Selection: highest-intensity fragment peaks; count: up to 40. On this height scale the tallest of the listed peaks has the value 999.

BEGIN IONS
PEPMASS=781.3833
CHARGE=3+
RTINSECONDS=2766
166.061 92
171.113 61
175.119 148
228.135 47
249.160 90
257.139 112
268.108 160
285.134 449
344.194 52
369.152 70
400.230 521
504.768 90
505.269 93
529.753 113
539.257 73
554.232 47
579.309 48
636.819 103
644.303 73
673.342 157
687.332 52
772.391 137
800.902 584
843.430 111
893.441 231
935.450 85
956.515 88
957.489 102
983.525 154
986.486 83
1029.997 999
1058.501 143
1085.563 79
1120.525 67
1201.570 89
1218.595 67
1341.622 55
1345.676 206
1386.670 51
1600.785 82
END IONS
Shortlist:
#1 GLGGSGGAGGAPGTPYELAKEDPQR | 99%
Precursor mass error: -0.8 ppm | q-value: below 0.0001 | Protein's organism: Mus musculus | Order not shown by the fragments: G1-L2, G4-A8, G9-A11, P12-T14, P15-Y16, E21-D22, P23-Q24
Ions assigned: y1 (175.119) | y3 (400.230) | y5 (644.303) | y6 (772.391) | y7 (843.430) | y8 (956.515) | y9 (1085.563) | y11 (1345.676) | y11^2+ (673.342) | y14 (1600.785) | y14^2+ (800.902) | y17^2+ (893.441) | b2 (171.113) | b3 (228.135) | b8-18 (539.257)

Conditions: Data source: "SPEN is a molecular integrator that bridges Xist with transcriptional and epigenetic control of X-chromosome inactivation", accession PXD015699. Source species: Mus musculus. Sample conditions: material: nuclear extract; extract: GFP-trap immunoprecipitate. Digestion protease: trypsin. Precursors were fragmented using HCD; instrument: Q Exactive HF-X.